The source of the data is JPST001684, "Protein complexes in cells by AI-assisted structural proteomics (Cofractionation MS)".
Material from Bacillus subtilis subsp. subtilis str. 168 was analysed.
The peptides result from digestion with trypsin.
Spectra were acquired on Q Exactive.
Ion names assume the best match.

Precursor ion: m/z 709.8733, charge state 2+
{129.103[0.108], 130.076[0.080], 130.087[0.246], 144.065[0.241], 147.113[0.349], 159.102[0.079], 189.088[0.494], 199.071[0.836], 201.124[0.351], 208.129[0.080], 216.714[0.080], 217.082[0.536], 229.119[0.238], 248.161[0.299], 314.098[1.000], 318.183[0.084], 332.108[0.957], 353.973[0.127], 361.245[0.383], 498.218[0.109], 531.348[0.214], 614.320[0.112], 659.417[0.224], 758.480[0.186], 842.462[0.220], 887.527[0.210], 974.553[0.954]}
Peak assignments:
- 129.103: y1-H2O+
- 130.087: y1-NH3+
- 147.113: y1+
- 189.088: a2+
- 199.071: b2-H2O+
- 201.124: internal LS
- 217.082: b2+
- 229.119: internal DL
- 248.161: y2+
- 314.098: b3-H2O+
- 332.108: b3+
- 361.245: y3+
- 531.348: y5+
- 659.417: y6+
- 758.480: y7+
- 887.527: y8+
- 974.553: y9+
Matches:
* DTDLSEVQAVLTK	0.99
Theoretical neutral mass: 1417.7300 Da; Explained intensity: 86%; Neutral mass: 1417.732 Da